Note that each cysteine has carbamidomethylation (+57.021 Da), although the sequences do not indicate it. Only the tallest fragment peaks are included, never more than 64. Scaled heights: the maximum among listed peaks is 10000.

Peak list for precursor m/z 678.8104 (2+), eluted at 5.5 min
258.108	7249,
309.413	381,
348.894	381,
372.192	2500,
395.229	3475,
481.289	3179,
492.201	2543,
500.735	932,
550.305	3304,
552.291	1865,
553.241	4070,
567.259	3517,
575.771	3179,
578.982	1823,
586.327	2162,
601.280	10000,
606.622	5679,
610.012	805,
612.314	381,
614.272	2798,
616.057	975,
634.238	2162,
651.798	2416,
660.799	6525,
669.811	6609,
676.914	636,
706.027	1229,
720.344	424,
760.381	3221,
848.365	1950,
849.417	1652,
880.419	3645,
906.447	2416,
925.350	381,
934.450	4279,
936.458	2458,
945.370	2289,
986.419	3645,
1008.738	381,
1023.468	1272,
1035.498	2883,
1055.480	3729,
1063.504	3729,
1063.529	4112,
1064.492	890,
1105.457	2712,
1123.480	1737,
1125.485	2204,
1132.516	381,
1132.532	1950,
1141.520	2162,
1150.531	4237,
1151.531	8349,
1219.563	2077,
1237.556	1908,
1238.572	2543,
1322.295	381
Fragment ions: [(395.229, "b4-NH3"), (481.289, "b5-H2O"), (492.201, "y5-H2O"), (567.259, "b12-NH3++"), (575.771, "b12++"), (586.327, "b6"), (669.811, "parent-H2O++"), (760.381, "b8"), (934.450, "b10"), (945.370, "y10"), (1035.498, "a11"), (1063.504, "b11"), (1123.480, "y12-H2O"), (1132.516, "b12-H2O"), (1150.531, "b12"), (1219.563, "b13-H2O"), (1237.556, "b13")]
Ranked matches: {"SKPVSSSSSSESST": 0.99}
Molecular formula: C52H89N15O27
Calculated mass: 1355.6052 Da
Matched intensity: 33%
Bonds covered: 7 of 13
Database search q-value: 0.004
Taxon: Pichia kudriavzevii
Neutral mass: 1355.606 Da

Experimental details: Species listed for the study: Pichia kudriavzevii and Pichia kluyveri. The sample: material: cells from culture; treatment: mono-culture. Enzyme used for proteolysis: trypsin. The data come from timsTOF Pro.